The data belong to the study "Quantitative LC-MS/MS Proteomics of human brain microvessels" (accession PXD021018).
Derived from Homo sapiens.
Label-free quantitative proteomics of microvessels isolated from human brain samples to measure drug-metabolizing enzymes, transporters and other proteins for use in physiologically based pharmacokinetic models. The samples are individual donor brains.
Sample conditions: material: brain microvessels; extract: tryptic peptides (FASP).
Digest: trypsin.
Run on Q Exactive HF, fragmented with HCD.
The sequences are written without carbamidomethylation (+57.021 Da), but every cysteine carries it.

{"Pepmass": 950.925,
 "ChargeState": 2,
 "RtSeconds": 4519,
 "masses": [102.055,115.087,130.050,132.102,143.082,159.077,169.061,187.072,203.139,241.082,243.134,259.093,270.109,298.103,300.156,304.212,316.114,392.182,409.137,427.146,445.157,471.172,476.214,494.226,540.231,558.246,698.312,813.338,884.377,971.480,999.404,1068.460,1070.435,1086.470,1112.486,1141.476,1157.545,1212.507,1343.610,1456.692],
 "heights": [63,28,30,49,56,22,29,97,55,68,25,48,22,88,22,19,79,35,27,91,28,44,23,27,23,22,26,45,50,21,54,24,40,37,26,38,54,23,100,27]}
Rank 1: EGEELGEGERPEEDAAAL
How sure: near certain, 99%
Modified residues: none
Elemental formula: C77H121N21O35
Calculated mass: 1899.8334 Da
Species: Homo sapiens
Neutral mass: 1899.835 Da
Specificity: one end was not made by the enzyme
Peak assignments: [(102.055, "a1"), (115.087, "int. AA-CO"), (132.102, "y1"), (143.082, "int. AA"), (159.077, "a2"), (169.061, "b2-H2O"), (187.072, "b2"), (203.139, "y2"), (241.082, "int. EE-H2O"), (243.134, "int. EL"), (259.093, "int. EE"), (298.103, "b3-H2O"), (300.156, "int. ELG"), (316.114, "b3"), (427.146, "b4-H2O"), (445.157, "b4"), (471.172, "int. PEED"), (540.231, "b5-H2O"), (558.246, "b5"), (971.480, "y9"), (1068.460, "b10-H2O"), (1086.470, "b10"), (1157.545, "y11"), (1343.610, "y13"), (1456.692, "y14")]